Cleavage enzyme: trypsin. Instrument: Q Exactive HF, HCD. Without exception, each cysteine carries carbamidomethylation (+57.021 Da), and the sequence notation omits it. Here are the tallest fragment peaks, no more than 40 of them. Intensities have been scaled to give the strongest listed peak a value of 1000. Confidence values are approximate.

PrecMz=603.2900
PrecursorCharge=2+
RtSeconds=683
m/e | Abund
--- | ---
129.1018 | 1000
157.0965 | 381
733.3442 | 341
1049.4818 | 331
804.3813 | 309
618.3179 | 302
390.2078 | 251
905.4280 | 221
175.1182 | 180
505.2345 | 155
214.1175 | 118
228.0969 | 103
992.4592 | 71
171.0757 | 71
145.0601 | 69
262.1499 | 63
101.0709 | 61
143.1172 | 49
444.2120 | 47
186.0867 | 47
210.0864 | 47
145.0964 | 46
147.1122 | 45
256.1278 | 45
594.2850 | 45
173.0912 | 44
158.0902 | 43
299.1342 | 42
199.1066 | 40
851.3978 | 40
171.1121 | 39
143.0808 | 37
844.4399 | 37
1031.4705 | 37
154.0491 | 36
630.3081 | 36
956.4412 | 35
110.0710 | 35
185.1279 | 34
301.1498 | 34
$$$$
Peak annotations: 175.1182 y1, 262.1499 y2, 390.2078 y3, 505.2345 y4, 618.3179 y5, 733.3442 y6, 804.3813 y7, 905.4280 y8, 992.4592 y9, 1049.4818 y10, 157.0965 b2, 214.1175 b3, 301.1498 b4, 158.0902 y1-NH3, 444.2120 y8-H2O(2+), 129.1018 a2, 594.2850 prec-H2O(2+), 145.0601 GS internal, 145.0964 TA-CO internal, 173.0912 TA internal, 101.0709 Imm-Q
Shortlist:
* GVGSTADLDQSR (near certain, 99%)
Modified residues: none
Elemental formula: C47H80N16O21
Monoisotopic mass: 1204.5684 Da
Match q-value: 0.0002
Neutral mass: 1204.565 Da